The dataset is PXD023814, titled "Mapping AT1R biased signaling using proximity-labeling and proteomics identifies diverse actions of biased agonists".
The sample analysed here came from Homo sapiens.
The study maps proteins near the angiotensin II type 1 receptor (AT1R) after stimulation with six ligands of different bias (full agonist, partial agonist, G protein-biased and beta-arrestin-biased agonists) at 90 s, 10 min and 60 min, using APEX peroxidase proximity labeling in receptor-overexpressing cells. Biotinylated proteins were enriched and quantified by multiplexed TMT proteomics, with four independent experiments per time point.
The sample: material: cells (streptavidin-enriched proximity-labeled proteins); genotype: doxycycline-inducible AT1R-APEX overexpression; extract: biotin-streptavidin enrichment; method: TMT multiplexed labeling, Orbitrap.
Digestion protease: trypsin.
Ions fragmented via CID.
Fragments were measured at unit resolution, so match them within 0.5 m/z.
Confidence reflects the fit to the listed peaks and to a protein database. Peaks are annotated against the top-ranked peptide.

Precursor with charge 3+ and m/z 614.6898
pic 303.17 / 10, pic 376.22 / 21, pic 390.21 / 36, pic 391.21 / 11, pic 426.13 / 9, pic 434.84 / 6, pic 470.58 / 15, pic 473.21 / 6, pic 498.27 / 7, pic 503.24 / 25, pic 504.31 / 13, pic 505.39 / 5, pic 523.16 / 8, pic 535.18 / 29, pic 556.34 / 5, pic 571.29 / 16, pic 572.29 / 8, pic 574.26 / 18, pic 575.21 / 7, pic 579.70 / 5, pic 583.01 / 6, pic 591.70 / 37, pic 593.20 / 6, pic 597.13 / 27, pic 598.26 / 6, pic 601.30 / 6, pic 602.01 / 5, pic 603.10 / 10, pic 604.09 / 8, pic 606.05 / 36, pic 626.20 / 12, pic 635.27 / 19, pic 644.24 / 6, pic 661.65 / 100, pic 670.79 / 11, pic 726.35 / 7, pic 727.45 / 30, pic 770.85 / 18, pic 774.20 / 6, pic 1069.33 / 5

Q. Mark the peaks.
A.
* 303.17 = y2+
* 390.21 = y3+
* 503.24 = y4+
* 574.26 = y5+
* 571.29 = b3+
* 470.58 = b7++
* 591.70 = b9++
* 635.27 = b10++
* 670.79 = b11++
* 770.85 = b13++
* 556.34 = y5-H2O+
* 644.24 = y6-NH3+
* 661.65 = b11-H2O++
* 535.18 = b8++ or y10-H2O++
* 391.21 = y3+ 13C
* 572.29 = b3+ 13C
* 575.21 = y5+ 13C

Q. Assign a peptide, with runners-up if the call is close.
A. [+229.1629]-ELVPSLAEISALSQR
Chance of being right: 99%

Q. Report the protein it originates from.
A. Pleckstrin homology domain-containing family H member 3 (PLEKHH3, Q7Z736), residues 387 to 401.